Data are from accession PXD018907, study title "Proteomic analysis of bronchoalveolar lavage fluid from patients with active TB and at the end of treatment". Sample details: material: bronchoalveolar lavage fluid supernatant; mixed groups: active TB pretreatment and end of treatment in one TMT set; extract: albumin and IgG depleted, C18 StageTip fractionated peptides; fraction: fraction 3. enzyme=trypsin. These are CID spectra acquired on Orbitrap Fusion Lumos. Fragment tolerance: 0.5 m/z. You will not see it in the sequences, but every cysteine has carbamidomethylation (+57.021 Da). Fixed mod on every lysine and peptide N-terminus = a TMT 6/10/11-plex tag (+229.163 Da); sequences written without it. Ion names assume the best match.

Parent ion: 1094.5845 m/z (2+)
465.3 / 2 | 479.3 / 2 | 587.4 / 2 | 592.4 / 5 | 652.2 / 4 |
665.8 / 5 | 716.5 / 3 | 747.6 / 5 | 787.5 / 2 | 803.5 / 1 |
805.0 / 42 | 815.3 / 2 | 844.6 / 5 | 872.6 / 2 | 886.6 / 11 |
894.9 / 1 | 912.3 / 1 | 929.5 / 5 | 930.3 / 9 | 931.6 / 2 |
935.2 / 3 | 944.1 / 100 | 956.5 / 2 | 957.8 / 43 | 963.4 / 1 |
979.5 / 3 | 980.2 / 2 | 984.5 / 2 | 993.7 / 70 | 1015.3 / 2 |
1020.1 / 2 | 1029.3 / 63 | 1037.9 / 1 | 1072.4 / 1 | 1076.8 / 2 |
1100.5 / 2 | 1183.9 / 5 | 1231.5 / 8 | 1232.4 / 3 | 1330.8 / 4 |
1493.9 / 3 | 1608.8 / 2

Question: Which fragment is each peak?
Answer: 1231.5 is y10+, 587.4 is b1+, 716.5 is b2+, 787.5 is b3+, 844.6 is b4+, 957.8 is b5+, 1183.9 is b7+, 592.4 is b7++, 1330.8 is b8+, 1493.9 is b9+, 747.6 is b9++, 1608.8 is b10+, 805.0 is b10++, 886.6 is b11++, 944.1 is b12++, 993.7 is b13++, 1029.3 is b14++, 929.5 is a5+, 1232.4 is y10+ 13C

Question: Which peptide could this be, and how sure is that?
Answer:
1) KEAGIPEFYDYDVAL - 0.99

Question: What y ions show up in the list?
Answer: y10.

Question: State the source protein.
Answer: Complement factor B (CFB, P00751), residues 565 to 579.